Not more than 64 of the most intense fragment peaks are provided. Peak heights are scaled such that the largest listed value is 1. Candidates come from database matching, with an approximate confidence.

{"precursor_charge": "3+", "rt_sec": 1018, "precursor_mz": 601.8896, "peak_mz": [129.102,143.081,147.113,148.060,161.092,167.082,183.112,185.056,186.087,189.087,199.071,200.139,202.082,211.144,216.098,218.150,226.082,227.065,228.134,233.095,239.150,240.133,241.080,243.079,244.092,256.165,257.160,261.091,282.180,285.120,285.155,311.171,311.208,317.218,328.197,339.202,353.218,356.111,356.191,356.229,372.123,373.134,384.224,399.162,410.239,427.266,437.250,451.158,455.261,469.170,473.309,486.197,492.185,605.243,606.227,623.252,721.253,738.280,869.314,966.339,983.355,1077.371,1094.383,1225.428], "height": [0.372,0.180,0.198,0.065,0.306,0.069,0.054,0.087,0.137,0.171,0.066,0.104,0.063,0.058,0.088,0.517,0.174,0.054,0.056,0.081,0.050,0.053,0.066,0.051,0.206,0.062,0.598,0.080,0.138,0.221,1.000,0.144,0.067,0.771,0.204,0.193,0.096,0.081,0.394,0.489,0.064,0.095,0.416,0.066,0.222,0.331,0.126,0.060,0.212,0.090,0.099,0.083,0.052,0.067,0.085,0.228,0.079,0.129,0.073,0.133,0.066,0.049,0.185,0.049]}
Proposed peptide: TSNEEMENMDHSNHE (very high, 99%)
Modifications: none | Elemental formula: C68H102N22O32S2 | Share of listed intensity explained: 18% | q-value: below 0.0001 | Protein: Quinol oxidase subunit 2 (qoxA, A0A0B6AKT7) | Position in protein: 303-317 | Species: Priestia megaterium | Measured neutral mass: 1802.647 Da | Order taken from the database: T1-S2, N3-E7
Interpreted peaks:
y1 148.060
a2 161.092
b2 189.087
y2 285.120
y3 399.162
y4-NH3 469.170
y4 486.197
y8++ 492.185
y5-H2O 605.243
y5-NH3 606.227
y5 623.252
y6-NH3 721.253
y6 738.280
y7 869.314
y8-NH3 966.339
y8 983.355
y10-H2O 1225.428

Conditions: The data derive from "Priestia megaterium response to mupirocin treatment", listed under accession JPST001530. The analysed material came from Priestia megaterium NBRC 15308 = ATCC 14581. The study examines the expression of two isoleucyl-tRNA synthetase genes (ileS1, constitutive; ileS2, stress-induced and conferring mupirocin resistance) in Priestia megaterium. Cells were grown under control conditions and with mupirocin, and their proteomes were analysed. Experimental condition: strain: NBRC 15308 (ATCC 14581). Digestion enzyme: trypsin. Tandem mass spectra were obtained on Q Exactive.